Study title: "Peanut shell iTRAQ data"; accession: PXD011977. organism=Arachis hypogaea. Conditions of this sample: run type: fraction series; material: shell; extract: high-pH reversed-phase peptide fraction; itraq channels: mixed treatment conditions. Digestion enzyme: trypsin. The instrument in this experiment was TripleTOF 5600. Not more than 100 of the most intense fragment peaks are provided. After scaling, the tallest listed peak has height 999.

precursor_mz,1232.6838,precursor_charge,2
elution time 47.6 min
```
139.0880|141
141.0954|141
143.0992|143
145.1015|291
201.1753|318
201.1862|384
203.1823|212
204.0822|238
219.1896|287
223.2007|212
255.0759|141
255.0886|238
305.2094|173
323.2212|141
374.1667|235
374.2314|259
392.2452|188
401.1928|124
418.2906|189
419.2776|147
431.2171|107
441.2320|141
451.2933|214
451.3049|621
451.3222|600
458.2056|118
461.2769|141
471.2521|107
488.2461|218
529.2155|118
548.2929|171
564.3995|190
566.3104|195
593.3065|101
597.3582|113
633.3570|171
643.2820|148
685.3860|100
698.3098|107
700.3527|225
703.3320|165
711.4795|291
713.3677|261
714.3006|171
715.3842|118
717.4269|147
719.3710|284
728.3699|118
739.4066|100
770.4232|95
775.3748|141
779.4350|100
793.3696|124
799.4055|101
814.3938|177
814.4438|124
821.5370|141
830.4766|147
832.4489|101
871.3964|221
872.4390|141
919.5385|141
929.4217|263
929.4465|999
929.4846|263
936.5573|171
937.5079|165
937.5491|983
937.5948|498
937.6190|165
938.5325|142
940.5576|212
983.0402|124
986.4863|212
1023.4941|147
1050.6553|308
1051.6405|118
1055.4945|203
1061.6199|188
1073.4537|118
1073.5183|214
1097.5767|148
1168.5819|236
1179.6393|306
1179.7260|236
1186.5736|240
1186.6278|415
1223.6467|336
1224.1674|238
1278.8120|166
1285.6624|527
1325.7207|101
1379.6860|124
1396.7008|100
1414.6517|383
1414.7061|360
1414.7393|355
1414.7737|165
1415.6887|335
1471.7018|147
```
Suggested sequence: [iTRAQ8plex]-SSSFTDGSLVEIPEFLK[iTRAQ8plex] 0.99
Mass error: +7.0 ppm; Intensity explained: 32%; Cleavages seen: 13 of 16
Interpreted peaks:
mz,ion
392.2452,b1
451.3222,y1
548.2929,b3-18
564.3995,y2
566.3104,b3
685.3860,a4
711.4795,y3
713.3677,b4
919.5385,y5-18
929.4465,b6
937.5491,y5
986.4863,b7
1050.6553,y6
1055.4945,b8-18
1073.5183,b8
1168.5819,b9-18
1186.5736,b9
1223.6467,precursor-18^2+
1224.1674,precursor-17^2+
1285.6624,b10
1396.7008,b11-18
1414.7061,b11